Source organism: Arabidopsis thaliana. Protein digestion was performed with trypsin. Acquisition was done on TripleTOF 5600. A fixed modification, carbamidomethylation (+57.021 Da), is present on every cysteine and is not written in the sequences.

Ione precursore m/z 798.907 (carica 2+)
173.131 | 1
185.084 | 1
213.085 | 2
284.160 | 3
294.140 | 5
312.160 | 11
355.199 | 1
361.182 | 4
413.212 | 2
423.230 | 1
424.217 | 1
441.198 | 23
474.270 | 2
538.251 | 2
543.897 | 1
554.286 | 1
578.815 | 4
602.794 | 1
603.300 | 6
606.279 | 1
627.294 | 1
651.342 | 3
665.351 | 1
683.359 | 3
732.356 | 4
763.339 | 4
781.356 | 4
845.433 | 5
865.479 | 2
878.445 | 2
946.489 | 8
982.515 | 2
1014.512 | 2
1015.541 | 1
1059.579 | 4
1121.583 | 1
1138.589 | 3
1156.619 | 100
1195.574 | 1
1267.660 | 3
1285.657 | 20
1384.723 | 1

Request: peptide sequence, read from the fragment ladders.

For precursor m/z 798.907 and charge 2+: neutral mass 1595.799 Da.

Stepping through the y ions from the C-terminus, beginning from water plus a proton (19.018):
y 361.182: +342.164 = a gap that could be R + W
y 474.270: +113.088 = L/I
y 603.300: +129.030 = E
y 732.356: +129.056 = E
y 845.433: +113.077 = L/I
y 946.489: +101.056 = T
y 1059.579: +113.090 = L/I
y 1156.619: +97.040 = P
y 1285.657: +129.038 = E
y 1384.723: +99.066 = V
Remaining mass between the last y ion and MH+: 212.08 = a gap that could be D + P

b series (read from the N-terminus; start 1.007, a proton):
b2 213.085: +212.078 = a gap that could be D + P
b3 312.160: +99.075 = V
b4 441.198: +129.038 = E
b5 538.251: +97.053 = P
b6 651.342: +113.091 = L/I
b8 865.479: +214.137 = a gap that could be L/I + T

Putting the steps together: (212.078 Da)VEPLTLEEL(342.164 Da). This is not a full sequence. I and L are not distinguished.

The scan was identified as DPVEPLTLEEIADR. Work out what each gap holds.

DP weighs 212.080, for the gap of 212.078.
ADR weighs 342.165, for the gap of 342.164.
The whole peptide comes to 1595.804 Da, against 1595.799 measured.

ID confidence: 99%
Identified fragments: b2 213.085; a3 284.160; b3-18 294.140; b3 312.160; y3 361.182; b4 441.198; y4 474.270; b5 538.251; y10^2+ 578.815; y5 603.300; b6 651.342; int(PLTLEE) 683.359; y6 732.356; y7 845.433; b8 865.479; y8 946.489; y9 1059.579; y10-18 1138.589; y10 1156.619; y11-18 1267.660; y11 1285.657; y12 1384.723